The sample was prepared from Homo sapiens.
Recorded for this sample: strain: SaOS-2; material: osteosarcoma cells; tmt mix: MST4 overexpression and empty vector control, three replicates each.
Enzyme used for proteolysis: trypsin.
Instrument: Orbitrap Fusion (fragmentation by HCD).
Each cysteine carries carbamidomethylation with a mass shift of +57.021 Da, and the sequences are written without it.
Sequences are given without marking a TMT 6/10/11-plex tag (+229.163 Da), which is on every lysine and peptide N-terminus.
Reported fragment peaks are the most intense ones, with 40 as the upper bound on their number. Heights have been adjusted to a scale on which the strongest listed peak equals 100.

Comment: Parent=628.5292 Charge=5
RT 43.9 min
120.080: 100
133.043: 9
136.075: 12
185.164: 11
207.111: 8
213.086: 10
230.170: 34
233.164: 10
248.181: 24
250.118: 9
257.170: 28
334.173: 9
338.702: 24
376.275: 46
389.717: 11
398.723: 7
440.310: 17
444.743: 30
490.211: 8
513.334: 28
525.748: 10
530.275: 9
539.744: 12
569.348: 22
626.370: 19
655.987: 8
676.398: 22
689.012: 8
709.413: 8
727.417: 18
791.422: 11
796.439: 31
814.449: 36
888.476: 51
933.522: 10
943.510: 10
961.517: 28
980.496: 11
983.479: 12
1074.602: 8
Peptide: PLEGTSFIVDQANRPHCVPDYHK
Confidence in the match: 99%
PTMs: only the fixed ones
Molecular formula: C134[13C]8H218N36[15N]2O40S
Calculated monoisotopic mass: 3137.6122 Da
Mass error: -0.8 ppm
Bond coverage: 13 of 22
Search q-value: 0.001
Protein match: Zyxin (ZYX, Q15942)
Neutral mass: 3137.610 Da
Residues the ladder does not order: P1-L2, D10-V18
Marked peaks: 120.080 (Imm-F) | 888.476 (y5) | 376.275 (y1) | 814.449 (b6) | 230.170 (cleaved tag) | 796.439 (b6-H2O) | 444.743 (y5++) | 257.170 (y2++) | 513.334 (y2) | 961.517 (b7) | 338.702 (y3++) | 676.398 (y3) | 569.348 (b3) | 626.370 (b4) | 727.417 (b5) | 440.310 (b2) | 136.075 (Imm-Y) | 983.479 (y14++) | 791.422 (y4) | 943.510 (b7-H2O) | 933.522 (a7) | 213.086 (internal-PD) | 133.043 (Imm-C(cam)) | 689.012 (y15+++) | 709.413 (b5-H2O) | 655.987 (y14+++) | 1074.602 (b8)